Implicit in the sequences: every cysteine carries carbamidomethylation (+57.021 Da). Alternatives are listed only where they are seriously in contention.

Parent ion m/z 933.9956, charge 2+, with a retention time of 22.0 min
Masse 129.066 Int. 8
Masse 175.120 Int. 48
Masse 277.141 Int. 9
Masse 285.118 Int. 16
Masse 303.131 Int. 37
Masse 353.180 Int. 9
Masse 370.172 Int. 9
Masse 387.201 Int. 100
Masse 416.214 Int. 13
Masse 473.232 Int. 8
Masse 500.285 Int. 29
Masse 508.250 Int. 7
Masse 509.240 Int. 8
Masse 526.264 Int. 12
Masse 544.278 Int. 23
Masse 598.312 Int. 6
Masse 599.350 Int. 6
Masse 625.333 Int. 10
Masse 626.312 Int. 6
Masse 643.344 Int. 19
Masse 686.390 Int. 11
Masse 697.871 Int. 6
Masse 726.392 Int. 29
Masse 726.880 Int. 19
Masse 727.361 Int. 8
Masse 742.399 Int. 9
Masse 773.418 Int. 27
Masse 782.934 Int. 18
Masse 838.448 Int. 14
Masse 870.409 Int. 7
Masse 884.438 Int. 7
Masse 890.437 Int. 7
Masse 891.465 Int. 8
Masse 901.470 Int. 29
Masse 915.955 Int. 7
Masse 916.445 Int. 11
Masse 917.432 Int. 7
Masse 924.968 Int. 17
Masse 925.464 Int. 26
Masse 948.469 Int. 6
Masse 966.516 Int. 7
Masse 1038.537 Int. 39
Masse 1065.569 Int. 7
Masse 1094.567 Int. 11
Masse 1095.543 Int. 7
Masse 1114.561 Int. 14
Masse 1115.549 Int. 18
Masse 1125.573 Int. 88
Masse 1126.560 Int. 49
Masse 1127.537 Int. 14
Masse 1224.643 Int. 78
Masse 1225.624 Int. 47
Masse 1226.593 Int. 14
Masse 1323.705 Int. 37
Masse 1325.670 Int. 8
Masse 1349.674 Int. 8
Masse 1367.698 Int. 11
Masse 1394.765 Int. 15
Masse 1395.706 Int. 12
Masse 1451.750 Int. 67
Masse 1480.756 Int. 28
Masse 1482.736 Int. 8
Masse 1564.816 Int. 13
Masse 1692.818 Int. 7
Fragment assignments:
129.066: int(GA)
175.120: y1
285.118: b3-H2O
303.131: b3
370.172: y3-NH3
387.201: y3
416.214: b4
473.232: b5
500.285: y4
526.264: b6-H2O
544.278: b6
599.350: y5
625.333: b7-H2O
626.312: b7-NH3
643.344: b7
686.390: y6
697.871: y13 2+
726.392: y14 2+
742.399: b8
773.418: y7
782.934: y15 2+
838.448: y16-NH3 2+
884.438: y8-NH3
901.470: y8
924.968: parent-H2O 2+
925.464: parent-NH3 2+
966.516: b10
1038.537: y9
1094.567: b11
1125.573: y10
1224.643: y11
1323.705: y12
1349.674: b14-H2O
1367.698: b14
1394.765: y13
1451.750: y14
1480.756: b15
1564.816: y15
Putative IDs: {"SSQIGAVVSHQSSVIPDR": "99%"}
Molecular formula: C78H131N25O28 | Monoisotopic mass: 1865.9595 Da | Precursor error: +9.2 ppm | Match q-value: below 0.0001 | Organism: Homo sapiens | Precursor neutral mass: 1865.977 Da

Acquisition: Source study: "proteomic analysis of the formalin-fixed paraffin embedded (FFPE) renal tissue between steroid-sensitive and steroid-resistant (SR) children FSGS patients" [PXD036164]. Derived from Homo sapiens. Sample details: material: kidney biopsy, formalin-fixed paraffin-embedded; clinical group: focal segmental glomerulosclerosis (children). The enzyme used for digestion was trypsin. Acquired on Q Exactive HF with HCD.